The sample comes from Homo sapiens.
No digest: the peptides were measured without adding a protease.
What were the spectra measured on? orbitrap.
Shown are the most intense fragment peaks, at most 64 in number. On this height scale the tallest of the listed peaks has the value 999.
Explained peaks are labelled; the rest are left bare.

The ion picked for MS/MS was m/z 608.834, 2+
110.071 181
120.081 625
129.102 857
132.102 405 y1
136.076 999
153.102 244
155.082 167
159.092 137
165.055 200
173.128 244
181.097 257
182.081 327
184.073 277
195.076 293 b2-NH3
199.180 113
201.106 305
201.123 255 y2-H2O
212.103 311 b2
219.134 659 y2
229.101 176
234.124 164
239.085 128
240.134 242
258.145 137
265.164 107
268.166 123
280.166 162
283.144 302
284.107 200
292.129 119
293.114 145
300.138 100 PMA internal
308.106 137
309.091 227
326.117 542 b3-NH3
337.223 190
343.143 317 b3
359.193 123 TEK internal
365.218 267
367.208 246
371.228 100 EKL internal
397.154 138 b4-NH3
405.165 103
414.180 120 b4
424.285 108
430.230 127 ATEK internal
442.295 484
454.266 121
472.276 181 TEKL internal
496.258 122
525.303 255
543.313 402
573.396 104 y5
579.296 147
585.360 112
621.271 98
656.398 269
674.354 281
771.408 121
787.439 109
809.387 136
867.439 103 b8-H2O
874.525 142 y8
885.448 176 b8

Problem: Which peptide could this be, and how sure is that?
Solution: NPMATEKLLSL (almost certain)

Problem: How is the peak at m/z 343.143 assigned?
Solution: The ion observed at m/z 343.143 is b3. It represents the first 3 residues (NPM), charge 1+.